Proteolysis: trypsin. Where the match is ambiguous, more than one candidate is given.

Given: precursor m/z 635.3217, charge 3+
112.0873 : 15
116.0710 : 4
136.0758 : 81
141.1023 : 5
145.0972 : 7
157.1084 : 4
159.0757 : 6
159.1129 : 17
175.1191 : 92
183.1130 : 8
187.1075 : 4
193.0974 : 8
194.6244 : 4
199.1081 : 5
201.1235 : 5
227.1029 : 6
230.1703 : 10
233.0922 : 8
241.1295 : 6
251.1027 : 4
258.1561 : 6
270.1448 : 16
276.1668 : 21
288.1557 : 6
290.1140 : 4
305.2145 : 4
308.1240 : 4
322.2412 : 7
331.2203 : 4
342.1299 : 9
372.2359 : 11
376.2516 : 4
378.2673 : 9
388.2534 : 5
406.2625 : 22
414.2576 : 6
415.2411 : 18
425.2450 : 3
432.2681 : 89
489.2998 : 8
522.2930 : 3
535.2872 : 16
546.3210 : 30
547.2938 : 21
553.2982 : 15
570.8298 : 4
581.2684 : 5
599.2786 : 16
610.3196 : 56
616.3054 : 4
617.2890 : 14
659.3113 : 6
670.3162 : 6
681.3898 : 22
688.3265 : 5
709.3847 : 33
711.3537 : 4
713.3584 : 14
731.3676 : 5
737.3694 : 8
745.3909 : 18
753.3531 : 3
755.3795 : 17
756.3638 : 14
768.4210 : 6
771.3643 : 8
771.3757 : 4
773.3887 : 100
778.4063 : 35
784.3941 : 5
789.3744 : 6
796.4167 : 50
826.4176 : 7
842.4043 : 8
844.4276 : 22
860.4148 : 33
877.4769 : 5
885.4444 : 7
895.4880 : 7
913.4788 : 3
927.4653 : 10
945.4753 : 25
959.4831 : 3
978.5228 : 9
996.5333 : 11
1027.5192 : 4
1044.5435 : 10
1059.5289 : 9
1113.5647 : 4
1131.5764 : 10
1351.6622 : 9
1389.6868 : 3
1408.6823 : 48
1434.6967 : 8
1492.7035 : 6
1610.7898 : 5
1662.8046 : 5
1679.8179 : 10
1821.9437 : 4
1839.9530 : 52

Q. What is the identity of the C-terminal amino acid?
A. Arginine, written R.

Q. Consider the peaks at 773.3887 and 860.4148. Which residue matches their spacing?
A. A difference of 87.0261 is observed; it matches serine (S), residue mass 87.0320.

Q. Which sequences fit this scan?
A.
#1 (tmtpro)-TM(ox)GYSVTAPEDTRR	confident

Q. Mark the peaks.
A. y1 at 175.1191, y2 at 331.2203, y3 at 432.2681, y4 at 547.2938, y7 at 844.4276, y8 at 945.4753, y9 at 1044.5435, y12 at 1351.6622, b1 at 406.2625, b2 at 553.2982, b3 at 610.3196, b4 at 773.3887, b5 at 860.4148, b6 at 959.4831, b8 at 1131.5764, y1-H2O at 157.1084, y3-H2O at 414.2576, y3-NH3 at 415.2411, y5-NH3 at 659.3113, y6-NH3 at 756.3638, y7-H2O at 826.4176, y8-H2O at 927.4653, y9-NH3 at 1027.5192, y13-CH4SO at 1434.6967, b2-CH4SO at 489.2998, b2-H2O at 535.2872, b3-CH4SO at 546.3210, b4-CH4SO at 709.3847, b4-H2O at 755.3795, b5-CH4SO at 796.4167, b5-H2O at 842.4043, b6-CH4SO at 895.4880, b7-CH4SO at 996.5333, b8-H2O at 1113.5647, a1 at 378.2673, a4 at 745.3909, internal SV-CO at 159.1129, internal VT-H2O at 183.1130, internal SV at 187.1075, internal PE-CO at 199.1081, internal VT at 201.1235, internal PE at 227.1029, internal YS-H2O at 233.0922, internal YS at 251.1027, internal TR at 258.1561, internal TAP at 270.1448, internal SVT at 288.1557, internal GYS-H2O at 290.1140, internal GYS at 308.1240, internal PED at 342.1299, internal PEDTR at 599.2786, immonium R-NH3 at 112.0873, immonium Y at 136.0758, whole tag at 305.2145

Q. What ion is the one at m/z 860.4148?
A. The annotation at m/z 860.4148 is b5, which stands for the first 5 residues (TMGYS), charge 1+.

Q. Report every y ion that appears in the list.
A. y1, y2, y3, y4, y7, y8, y9 and y12.

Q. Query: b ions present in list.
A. b1, b2, b3, b4, b5, b6 and b8.